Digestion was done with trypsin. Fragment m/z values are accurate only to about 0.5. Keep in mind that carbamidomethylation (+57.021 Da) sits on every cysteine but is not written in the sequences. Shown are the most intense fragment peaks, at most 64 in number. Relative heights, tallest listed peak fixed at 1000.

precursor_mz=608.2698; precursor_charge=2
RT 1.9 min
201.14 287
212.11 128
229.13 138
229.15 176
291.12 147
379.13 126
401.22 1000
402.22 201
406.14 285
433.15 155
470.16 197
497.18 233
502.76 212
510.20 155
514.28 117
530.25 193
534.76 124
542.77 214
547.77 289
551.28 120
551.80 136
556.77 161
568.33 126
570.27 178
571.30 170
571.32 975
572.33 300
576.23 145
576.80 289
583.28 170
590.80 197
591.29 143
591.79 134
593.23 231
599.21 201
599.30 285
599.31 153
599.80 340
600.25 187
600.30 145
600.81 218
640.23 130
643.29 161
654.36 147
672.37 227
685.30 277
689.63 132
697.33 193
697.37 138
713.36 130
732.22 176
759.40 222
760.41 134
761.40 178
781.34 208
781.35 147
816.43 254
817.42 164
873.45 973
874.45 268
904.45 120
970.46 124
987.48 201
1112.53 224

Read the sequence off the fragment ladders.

The 2+ precursor at m/z 608.2698 corresponds to a neutral mass of 1214.525 Da.

y series from the C-terminal end, starting value H2O + H+ (19.018):
y 401.22: +382.20 = residues left unassigned
y 514.28: +113.06 = L/I
y 571.32: +57.04 = G
y 672.37: +101.05 = T
y 759.40: +87.03 = S
y 816.43: +57.03 = G
y 873.45: +57.02 = G
y 987.48: +114.03 = N
End of the y ladder to MH+: 228.05 = a mass that would fit D + L/I, or E + V, or M + P, or N + N

Together the steps give [228.05 Da]NGGSTGL[382.20 Da], with each open stretch written as its mass. I and L are not distinguished.

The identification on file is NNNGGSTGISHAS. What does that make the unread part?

The gap of 228.05 is NN, calculated 228.086.
The gap of 382.20 is SHAS, calculated 382.160.
Total: 1214.528 Da calculated, 1214.525 Da from the precursor.

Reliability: firm
Fragment ions: {"401.22": "y4", "514.28": "y5", "571.32": "y6", "672.37": "y7", "759.40": "y8", "816.43": "y9", "873.45": "y10", "987.48": "y11", "551.28": "y12++", "229.15": "b2", "654.36": "y7-H2O", "970.46": "y11-NH3", "212.11": "b2-NH3", "685.30": "b8-NH3", "201.14": "a2", "599.30": "precursor-H2O++", "402.22": "y4 isotope", "572.33": "y6 isotope", "760.41": "y8 isotope", "817.42": "y9 isotope", "874.45": "y10 isotope"}